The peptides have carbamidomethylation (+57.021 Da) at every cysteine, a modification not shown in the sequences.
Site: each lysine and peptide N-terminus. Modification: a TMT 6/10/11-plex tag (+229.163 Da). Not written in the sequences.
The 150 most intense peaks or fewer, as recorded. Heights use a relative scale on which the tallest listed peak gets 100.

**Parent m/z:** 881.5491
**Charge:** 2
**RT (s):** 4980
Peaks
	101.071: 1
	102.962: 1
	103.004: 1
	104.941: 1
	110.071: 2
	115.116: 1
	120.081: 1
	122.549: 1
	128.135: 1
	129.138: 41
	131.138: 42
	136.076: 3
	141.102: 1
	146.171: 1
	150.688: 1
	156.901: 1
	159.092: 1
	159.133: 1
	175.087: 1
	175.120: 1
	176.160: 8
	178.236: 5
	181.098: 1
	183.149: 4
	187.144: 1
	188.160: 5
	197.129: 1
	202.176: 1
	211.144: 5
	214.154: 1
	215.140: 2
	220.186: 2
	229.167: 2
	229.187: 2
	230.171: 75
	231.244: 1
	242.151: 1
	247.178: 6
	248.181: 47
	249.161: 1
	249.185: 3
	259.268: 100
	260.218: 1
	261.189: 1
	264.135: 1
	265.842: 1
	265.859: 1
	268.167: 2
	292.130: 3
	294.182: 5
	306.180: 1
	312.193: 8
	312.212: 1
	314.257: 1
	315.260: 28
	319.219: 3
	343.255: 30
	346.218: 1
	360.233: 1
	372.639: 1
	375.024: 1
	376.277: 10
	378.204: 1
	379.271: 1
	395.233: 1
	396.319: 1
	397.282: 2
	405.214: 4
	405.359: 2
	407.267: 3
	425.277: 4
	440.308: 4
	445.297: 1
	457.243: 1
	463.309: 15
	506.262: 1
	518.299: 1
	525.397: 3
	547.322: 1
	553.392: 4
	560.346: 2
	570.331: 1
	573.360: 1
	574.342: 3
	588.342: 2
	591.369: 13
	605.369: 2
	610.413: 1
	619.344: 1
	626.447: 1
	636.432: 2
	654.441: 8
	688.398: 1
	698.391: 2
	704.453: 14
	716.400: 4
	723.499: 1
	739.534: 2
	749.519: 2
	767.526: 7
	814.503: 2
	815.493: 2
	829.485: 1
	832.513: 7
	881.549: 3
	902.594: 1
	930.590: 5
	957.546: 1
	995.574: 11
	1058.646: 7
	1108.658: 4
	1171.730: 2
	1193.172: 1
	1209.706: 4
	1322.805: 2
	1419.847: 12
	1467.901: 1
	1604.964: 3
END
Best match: LPLTLYQIQSK
Reliability: 0.99
PTMs: only the fixed ones; Formula: C77[13C]8H142N16[15N]2O21; Theoretical neutral mass: 1761.0806 Da; Matched intensity: 61%; Cleavages seen: 10 of 10; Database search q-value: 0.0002; Protein: Proline--tRNA ligase (proS, O31755); Residues: 128-138; Species: Bacillus subtilis; Precursor neutral mass: 1761.084 Da; Residues the ladder does not order: none
Marked peaks: 376.277 -> y1 +K; 463.309 -> y2 +S; 591.369 -> y3 +Q; 704.453 -> y4 +I; 832.513 -> y5 +Q; 995.574 -> y6 +Y; 1108.658 -> y7 +L; 1209.706 -> y8 +T; 1419.847 -> y10 +PL; 343.255 -> b1 +L; 440.308 -> b2 +P; 553.392 -> b3 +L; 654.441 -> b4 +T; 767.526 -> b5 +L; 930.590 -> b6 +Y; 1058.646 -> b7 +Q; 1171.730 -> b8 +I; 445.297 -> y2-H2O; 573.360 -> y3-H2O; 574.342 -> y3-NH3; 814.503 -> y5-H2O; 636.432 -> b4-H2O; 749.519 -> b5-H2O; 315.260 -> a1; 525.397 -> a3; 626.447 -> a4; 739.534 -> a5; 902.594 -> a6; 881.549 -> prec^2; 294.182 -> internal-PLT-H2O; 312.193 -> internal-PLT; 378.204 -> internal-TLY; 405.214 -> internal-LYQ; 425.277 -> internal-PLTL; 457.243 -> internal-QIQS; 506.262 -> internal-TLYQ; 518.299 -> internal-LYQI; 588.342 -> internal-PLTLY; 716.400 -> internal-PLTLYQ; 101.071 -> imm(Q); 136.076 -> imm(Y); 230.171 -> cleaved tag; 128.135 -> reporter ion; 129.138 -> reporter ion; 131.138 -> reporter ion

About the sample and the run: Source species: Bacillus subtilis PY79. The sample: strain: PY79; material: mature spores; extract: high pH reversed-phase peptide fraction; fraction: 8. Cleavage enzyme: trypsin. Acquisition instrument: Orbitrap Fusion.